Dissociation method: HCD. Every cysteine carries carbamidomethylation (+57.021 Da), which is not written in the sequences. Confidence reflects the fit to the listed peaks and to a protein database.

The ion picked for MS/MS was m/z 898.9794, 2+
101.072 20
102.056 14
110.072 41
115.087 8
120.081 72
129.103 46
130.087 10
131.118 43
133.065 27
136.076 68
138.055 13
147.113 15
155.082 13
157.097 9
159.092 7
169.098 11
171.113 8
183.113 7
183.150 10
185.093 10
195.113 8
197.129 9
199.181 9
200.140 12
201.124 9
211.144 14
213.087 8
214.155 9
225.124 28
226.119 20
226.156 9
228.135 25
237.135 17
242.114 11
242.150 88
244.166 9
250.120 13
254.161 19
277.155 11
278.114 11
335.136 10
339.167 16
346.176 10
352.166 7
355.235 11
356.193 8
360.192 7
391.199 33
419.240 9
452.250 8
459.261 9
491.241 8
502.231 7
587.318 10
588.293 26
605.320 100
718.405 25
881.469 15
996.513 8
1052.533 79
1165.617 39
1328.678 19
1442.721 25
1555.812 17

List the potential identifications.
LQLNYLGNYIPRFW
How sure: 99%

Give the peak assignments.
605.320 (y4); 242.150 (b2); 1052.533 (y8); 120.081 (immonium F); 136.076 (immonium Y); 1165.617 (y9); 391.199 (LNY internal); 225.124 (b2-NH3); 588.293 (y4-NH3); 1442.721 (y11); 228.135 (LN internal); 718.405 (y5); 101.072 (immonium Q); 1328.678 (y10); 254.161 (PR internal); 1555.812 (y12); 881.469 (y6); 211.144 (IP internal); 250.120 (NY-CO internal); 200.140 (LN-CO internal); 355.235 (b3); 277.155 (YL internal); 278.114 (NY internal); 183.150 (IP-CO internal); 335.136 (GNY internal); 214.155 (a2); 356.193 (QLN internal); 171.113 (LG internal); 491.241 (y3-NH3); 452.250 (b4-NH3); 159.092 (immonium W); 352.166 (y2)